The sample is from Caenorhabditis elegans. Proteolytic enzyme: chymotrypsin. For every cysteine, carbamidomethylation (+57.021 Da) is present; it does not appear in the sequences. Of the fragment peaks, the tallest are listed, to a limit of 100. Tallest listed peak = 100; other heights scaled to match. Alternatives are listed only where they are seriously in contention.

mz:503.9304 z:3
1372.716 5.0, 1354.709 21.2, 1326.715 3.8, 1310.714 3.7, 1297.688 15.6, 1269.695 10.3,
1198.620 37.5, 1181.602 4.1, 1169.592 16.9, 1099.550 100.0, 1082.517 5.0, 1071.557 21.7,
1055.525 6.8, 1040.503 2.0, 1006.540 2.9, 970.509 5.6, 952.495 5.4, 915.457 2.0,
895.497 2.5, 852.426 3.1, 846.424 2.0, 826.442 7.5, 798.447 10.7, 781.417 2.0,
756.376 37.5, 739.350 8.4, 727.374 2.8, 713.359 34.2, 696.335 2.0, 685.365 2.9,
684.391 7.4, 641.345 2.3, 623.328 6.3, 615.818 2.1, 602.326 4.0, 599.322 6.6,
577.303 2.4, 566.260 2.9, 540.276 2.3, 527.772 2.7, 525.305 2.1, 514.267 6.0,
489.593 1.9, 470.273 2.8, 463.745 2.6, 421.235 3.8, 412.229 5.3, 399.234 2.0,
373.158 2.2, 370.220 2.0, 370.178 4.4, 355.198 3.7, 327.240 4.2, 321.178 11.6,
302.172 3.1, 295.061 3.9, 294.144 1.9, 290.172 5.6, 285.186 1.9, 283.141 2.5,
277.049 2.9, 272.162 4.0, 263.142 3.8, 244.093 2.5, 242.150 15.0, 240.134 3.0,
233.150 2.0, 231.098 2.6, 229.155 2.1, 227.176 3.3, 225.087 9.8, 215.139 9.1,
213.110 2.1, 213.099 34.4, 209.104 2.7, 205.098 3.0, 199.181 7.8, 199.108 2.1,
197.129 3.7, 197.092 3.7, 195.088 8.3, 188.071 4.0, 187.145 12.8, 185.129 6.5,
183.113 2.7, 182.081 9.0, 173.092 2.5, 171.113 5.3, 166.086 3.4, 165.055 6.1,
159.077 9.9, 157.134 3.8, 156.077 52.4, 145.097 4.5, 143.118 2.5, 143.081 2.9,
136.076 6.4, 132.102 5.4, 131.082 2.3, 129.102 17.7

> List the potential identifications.
RNVRDDITEVVGH
Reliability: 99%

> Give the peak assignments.
y1	156.08
y2	213.10
y5	540.28
b3	370.22
b5	641.35
b5^2	321.18
b6	756.38
b8	970.51
b9	1099.55
b10	1198.62
b11	1297.69
b12	1354.71
y2-H2O	195.09
b6-NH3	739.35
b6-NH3^2	370.18
b7-NH3	852.43
b8-H2O	952.50
b9-NH3	1082.52
b10-NH3	1181.60
a9	1071.56
a11	1269.70
a12	1326.72
int IT-CO	187.15
int IT-H2O	197.13
int IT	215.14
int TE	231.10

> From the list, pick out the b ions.
b3, b5, b6, b8, b9, b10, b11 and b12.